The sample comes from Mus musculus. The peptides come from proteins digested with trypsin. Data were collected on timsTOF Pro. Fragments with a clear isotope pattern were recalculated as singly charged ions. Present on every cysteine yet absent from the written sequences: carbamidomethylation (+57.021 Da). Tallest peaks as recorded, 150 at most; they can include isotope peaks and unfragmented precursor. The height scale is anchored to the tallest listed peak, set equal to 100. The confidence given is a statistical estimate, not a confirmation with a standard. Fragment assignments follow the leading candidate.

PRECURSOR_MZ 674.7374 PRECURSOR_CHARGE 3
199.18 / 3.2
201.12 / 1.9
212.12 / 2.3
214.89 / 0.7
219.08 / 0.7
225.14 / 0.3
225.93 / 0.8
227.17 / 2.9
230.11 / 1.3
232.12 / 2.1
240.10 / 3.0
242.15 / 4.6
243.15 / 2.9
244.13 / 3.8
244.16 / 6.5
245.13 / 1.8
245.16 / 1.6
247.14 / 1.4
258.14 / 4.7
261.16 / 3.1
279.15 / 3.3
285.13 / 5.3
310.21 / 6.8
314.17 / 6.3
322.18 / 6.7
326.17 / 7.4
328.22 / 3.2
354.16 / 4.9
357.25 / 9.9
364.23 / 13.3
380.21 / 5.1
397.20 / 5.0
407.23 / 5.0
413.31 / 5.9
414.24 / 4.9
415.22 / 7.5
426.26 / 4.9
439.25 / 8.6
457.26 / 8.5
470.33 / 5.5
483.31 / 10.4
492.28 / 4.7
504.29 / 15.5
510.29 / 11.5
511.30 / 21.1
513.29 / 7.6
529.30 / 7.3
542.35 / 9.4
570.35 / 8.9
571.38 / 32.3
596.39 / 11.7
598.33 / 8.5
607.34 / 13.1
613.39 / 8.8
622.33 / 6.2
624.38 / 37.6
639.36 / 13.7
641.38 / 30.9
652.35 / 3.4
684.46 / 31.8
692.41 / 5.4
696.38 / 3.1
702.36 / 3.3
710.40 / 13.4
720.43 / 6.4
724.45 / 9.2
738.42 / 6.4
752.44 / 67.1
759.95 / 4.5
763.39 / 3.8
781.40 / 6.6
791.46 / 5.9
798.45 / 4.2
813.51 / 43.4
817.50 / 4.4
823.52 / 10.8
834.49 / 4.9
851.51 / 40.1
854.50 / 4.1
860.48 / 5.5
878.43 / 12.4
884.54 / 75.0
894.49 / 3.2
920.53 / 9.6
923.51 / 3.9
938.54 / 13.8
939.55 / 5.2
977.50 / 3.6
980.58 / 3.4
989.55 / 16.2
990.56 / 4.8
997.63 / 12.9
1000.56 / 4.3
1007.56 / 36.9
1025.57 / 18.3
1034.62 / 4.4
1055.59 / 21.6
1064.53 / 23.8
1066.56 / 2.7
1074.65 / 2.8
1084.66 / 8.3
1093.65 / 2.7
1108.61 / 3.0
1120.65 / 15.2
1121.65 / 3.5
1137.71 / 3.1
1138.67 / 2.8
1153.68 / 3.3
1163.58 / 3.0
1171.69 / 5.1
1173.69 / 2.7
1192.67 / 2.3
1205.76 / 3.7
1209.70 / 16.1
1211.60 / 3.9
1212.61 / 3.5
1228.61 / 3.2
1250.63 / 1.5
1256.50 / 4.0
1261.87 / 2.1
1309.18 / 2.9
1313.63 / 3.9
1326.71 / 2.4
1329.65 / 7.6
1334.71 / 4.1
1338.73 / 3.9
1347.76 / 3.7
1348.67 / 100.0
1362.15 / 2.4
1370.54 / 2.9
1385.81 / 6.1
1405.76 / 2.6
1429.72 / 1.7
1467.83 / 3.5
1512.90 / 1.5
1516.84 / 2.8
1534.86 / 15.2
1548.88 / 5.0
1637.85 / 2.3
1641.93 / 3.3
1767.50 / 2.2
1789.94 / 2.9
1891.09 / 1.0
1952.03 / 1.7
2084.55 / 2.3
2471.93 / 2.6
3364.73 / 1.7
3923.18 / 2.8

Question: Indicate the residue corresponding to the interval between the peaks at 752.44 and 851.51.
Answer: The gap equals 99.07 and corresponds to valine (V), which has a residue mass of 99.07.

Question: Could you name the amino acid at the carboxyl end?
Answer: Residue: lysine (K).

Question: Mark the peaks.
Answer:
- 244.16: y2 +PK
- 357.25: y3 +I
- 470.33: y4 +L
- 571.38: y5 +T
- 684.46: y6 +L
- 813.51: y7 +E
- 884.54: y8 +A
- 997.63: y9 +I
- 1084.66: y10 +S
- 1171.69: y11 +S
- 227.17: b2 +IL
- 364.23: b3 +H
- 511.30: b4 +F
- 624.38: b5 +L
- 752.44: b6 +Q
- 851.51: b7 +V
- 426.26: b7^2
- 938.54: b8 +S
- 1025.57: b9 +S
- 513.29: b9^2
- 1138.67: b10 +I
- 1209.70: b11 +A
- 1338.73: b12 +E
- 1153.68: y11-H2O
- 1641.93: y15-NH3
- 1891.09: y17-H2O
- 834.49: b7-NH3
- 920.53: b8-H2O
- 1007.56: b9-H2O
- 504.29: b9-H2O^2
- 1120.65: b10-H2O
- 1192.67: b11-NH3
- 1534.86: b14-H2O
- 199.18: a2
- 483.31: a4
- 596.39: a5
- 724.45: a6
- 823.52: a7
- 201.12: internal SI
- 242.15: internal LQ
- 261.16: internal FL
- 285.13: internal HF
- 310.21: internal LTL-H2O
- 314.17: internal IAE
- 328.22: internal LTL
- 415.22: internal AELT
- 457.26: internal ELTL
- 939.55: b8 iso1
- 1121.65: b10-H2O iso1

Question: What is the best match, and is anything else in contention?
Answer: ILHFLQVSSIAELTLIPK
Confidence: 99%
Lower-ranked matches: n/a